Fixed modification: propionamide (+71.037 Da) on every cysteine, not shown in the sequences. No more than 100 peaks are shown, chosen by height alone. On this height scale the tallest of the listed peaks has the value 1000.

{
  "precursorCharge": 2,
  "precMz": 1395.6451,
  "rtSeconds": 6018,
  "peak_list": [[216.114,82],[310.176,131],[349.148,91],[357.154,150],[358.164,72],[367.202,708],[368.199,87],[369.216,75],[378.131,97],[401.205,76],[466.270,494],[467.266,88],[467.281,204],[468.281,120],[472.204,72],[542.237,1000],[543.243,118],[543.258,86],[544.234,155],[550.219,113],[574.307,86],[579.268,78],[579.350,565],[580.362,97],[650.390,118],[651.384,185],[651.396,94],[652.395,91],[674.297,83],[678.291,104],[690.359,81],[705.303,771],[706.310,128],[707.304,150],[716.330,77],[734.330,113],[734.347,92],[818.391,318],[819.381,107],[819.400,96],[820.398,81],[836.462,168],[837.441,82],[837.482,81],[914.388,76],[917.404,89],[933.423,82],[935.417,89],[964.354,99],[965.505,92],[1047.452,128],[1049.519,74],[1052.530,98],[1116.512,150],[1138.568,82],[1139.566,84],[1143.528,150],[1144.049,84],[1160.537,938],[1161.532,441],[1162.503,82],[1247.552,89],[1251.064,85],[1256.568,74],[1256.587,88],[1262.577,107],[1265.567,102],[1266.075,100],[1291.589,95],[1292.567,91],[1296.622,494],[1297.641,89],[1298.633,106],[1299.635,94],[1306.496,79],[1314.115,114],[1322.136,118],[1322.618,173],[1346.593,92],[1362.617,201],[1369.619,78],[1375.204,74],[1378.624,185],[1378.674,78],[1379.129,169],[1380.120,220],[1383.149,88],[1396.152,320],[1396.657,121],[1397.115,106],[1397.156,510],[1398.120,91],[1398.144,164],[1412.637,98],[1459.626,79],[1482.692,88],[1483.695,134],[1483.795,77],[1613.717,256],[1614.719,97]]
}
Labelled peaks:
* 310.176 = y2
* 367.202 = y3
* 466.270 = y4
* 579.350 = y5
* 650.390 = y6
* 836.462 = y8
* 1138.568 = y10
* 1296.622 = y12
* 1482.692 = y14
* 472.204 = b4
* 819.381 = b7
* 1143.528 = b10-H2O
* 651.396 = y6 isotope
* 1139.566 = y10 isotope
* 1483.695 = y14 isotope
Candidates:
- (carb)-AGWNAYIDNLM(ox)ADGTCQDAAIVGYK (toss-up, 60%)
Measured neutral mass: 2789.276 Da

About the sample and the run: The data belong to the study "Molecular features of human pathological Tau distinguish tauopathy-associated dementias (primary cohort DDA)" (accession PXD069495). Taxon: Homo sapiens. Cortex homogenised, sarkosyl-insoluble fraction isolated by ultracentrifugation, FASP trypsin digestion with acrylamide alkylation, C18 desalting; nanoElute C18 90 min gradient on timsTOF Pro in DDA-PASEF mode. The sample: material: cerebral cortex; clinical group: Alzheimer disease; extract: sarkosyl-insoluble fraction. Proteolytic enzyme: trypsin. Spectra from timsTOF Pro.